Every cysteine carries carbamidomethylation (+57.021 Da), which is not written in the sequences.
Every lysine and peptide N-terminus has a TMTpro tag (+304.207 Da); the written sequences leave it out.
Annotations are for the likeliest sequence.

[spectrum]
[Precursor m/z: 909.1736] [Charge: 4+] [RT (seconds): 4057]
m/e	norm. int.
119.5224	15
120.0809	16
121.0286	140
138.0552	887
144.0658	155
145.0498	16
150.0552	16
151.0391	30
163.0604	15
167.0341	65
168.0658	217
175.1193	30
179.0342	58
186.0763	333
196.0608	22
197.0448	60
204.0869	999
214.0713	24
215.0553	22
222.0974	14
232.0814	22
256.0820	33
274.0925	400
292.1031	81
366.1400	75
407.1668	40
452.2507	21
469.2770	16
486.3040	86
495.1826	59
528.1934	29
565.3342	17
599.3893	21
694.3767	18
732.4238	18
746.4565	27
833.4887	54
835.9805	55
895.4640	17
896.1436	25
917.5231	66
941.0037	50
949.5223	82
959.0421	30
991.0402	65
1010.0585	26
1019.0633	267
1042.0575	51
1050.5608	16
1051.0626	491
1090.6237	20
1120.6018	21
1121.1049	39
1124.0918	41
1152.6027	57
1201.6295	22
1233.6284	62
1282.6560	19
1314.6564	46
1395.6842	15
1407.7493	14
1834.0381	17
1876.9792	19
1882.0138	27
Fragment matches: 175.1193 (y1), 486.3040 (y4), 599.3893 (y5), 746.4565 (y6), 833.4887 (y7), 1090.6237 (y10), 452.2507 (b1), 565.3342 (b2), 694.3767 (b3), 469.2770 (y4-NH3), 138.0552 (HexNAc fragment), 144.0658 (HexNAc fragment), 168.0658 (HexNAc-2H2O), 186.0763 (HexNAc-H2O), 204.0869 (HexNAc), 274.0925 (NeuAc-H2O), 292.1031 (NeuAc), 366.1400 (HexHexNAc), 528.1934 (Hex2HexNAc), 949.5223 (Y0++), 1051.0626 (Y1++), 1124.0918 (Y1+Fuc++), 1233.6284 (Y3++), 1314.6564 (Y4++), 1395.6842 (Y5++), 120.0809 (F immonium)
Proposed peptide: M(ox)IEN(HexNAc4Hex3Fuc1NeuAc1)GSLSFLPTLR
Certainty: good
Mods: oxidation on M1 and an N-glycan of composition HexNAc4Hex3Fuc1NeuAc1 on N4
Mass error: +1.5 ppm
Matched intensity: 73%
Cleavages seen: 9 of 13
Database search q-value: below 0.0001
Order not shown by the fragments: G5-L7, P11-L13

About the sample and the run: Source species: Homo sapiens. Digestion protease: trypsin. Which instrument and fragmentation? Orbitrap Ascend and HCD.